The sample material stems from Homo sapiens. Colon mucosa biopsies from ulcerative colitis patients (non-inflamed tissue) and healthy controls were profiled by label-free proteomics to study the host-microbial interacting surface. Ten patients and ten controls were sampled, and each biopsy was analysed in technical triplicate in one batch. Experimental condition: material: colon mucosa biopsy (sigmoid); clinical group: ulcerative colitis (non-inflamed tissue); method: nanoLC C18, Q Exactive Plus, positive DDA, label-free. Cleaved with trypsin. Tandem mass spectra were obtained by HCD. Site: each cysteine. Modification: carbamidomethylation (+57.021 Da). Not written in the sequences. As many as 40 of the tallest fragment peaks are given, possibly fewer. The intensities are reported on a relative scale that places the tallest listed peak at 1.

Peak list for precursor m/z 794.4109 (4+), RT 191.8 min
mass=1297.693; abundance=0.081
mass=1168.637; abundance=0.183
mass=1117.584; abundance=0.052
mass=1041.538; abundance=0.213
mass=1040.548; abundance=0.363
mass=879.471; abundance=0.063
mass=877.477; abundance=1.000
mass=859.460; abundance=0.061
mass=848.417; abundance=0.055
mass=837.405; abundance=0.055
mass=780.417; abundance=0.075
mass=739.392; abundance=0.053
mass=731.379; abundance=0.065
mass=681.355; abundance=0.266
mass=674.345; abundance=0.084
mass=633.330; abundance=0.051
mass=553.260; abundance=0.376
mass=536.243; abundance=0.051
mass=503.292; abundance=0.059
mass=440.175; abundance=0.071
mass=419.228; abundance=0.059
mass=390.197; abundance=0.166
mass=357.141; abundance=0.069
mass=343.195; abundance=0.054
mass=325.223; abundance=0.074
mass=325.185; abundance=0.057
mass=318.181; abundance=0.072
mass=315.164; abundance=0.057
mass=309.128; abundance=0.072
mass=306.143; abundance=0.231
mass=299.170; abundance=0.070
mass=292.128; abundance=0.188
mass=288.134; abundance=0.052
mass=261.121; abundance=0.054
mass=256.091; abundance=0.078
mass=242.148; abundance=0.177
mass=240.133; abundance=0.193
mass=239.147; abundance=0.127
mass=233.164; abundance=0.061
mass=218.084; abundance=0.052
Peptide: TDTGFLQTLGHNLFGIYQKYPVKYGEGK - 90%
Molecular formula: C148H220N36O42 | Matched intensity: 72% | Backbone bonds with an ion: 7 of 27 | From protein: Intelectin-1 (ITLN1, Q8WWA0) | Protein positions: 171-198
Peak identities: 242.148 is int. LQ; 261.121 is int. YP; 288.134 is int. TGF-H2O; 292.128 is int. YQ; 306.143 is int. TGF; 309.128 is int. GHN; 315.164 is y_3-H2O; 318.181 is int. GFL; 325.185 is int. LQT-H2O; 325.223 is int. PVK; 343.195 is int. LQT; 357.141 is b_4-H2O; 390.197 is y_4; 419.228 is int. TGFL; 553.260 is y_5; 674.345 is int. PVKYGE; 681.355 is y_6; 780.417 is y_7; 859.460 is y_8-H2O; 877.477 is y_8; 1040.548 is y_9; 1168.637 is y_10